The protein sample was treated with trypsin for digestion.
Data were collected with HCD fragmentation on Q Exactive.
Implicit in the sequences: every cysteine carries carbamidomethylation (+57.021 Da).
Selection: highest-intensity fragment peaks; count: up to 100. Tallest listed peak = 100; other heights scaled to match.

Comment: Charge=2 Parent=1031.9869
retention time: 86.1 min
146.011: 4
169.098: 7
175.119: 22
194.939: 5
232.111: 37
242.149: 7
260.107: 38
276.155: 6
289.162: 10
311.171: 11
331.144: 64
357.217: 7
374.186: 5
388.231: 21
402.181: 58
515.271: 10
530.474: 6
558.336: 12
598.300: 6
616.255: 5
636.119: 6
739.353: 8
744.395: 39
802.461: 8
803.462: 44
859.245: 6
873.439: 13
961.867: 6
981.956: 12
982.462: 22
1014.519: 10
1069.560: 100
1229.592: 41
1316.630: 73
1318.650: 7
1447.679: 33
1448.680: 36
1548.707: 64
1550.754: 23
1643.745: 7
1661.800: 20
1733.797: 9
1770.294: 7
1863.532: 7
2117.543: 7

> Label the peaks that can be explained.
y1 = 175.119 | y2 = 289.162 | y3 = 388.231 | y5 = 558.336 | y7 = 744.395 | y8 = 873.439 | y10 = 1069.560 | y11 = 1229.592 | y12 = 1316.630 | y13 = 1447.679 | y14 = 1548.707 | y15 = 1661.800 | b2 = 260.107 | b3 = 331.144 | b4 = 402.181 | b5 = 515.271 | b6-18 = 598.300 | a2 = 232.111 | a4 = 374.186 | int(VAA) = 242.149 | y13 13C = 1448.680

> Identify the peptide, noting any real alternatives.
CVAALTMSCPVEGEAVVNR
Posterior probability: 0.99
Also possible: none

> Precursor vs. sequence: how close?
Theoretical m/z = 1031.9896, thus error = -2.6 ppm.

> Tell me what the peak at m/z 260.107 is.
Identity of m/z 260.107: b2 - the first 2 residues (CV), charge 1+.

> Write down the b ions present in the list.
b2, b3, b4 and b5.

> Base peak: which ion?
The peak at m/z 1069.560 belongs to y10, i.e. the last 10 residues (PVEGEAVVNR), charge 1+.